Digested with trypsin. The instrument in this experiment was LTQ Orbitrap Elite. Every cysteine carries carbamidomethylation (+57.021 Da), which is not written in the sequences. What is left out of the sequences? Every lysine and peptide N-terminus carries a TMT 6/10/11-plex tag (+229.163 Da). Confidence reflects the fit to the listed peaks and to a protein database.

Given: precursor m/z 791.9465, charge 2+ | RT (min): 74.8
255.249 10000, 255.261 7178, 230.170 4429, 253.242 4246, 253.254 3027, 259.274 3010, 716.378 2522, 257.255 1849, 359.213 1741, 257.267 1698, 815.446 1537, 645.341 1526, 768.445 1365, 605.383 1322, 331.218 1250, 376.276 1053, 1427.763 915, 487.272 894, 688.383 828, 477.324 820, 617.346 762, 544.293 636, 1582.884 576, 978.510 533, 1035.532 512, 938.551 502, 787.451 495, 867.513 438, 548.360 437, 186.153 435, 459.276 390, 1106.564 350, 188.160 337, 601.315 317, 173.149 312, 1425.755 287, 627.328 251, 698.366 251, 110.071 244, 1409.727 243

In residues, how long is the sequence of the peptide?
11 residues.

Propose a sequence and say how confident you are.
EQGTAVYGATK (0.99)

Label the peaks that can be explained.
230.170 -> whole tag, 716.378 -> b5, 359.213 -> b1, 815.446 -> b6, 645.341 -> b4, 768.445 -> y5, 605.383 -> y4, 331.218 -> a1, 376.276 -> y1, 487.272 -> b2, 688.383 -> a5, 477.324 -> y2, 617.346 -> a4, 544.293 -> b3, 1582.884 -> parent, 978.510 -> b7, 1035.532 -> b8, 938.551 -> y7, 787.451 -> a6, 867.513 -> y6, 548.360 -> y3, 459.276 -> a2, 1106.564 -> b9, 627.328 -> b4-H2O, 698.366 -> b5-H2O

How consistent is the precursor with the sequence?
The m/z calculates to 791.9457, so the error is +1.0 ppm.

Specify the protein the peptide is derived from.
Cathepsin F (MGAL_10B019007, A0A8B6GN74), residues 370 to 380.

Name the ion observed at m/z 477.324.
The ion observed at m/z 477.324 is y2. It represents the last 2 residues (TK), charge 1+.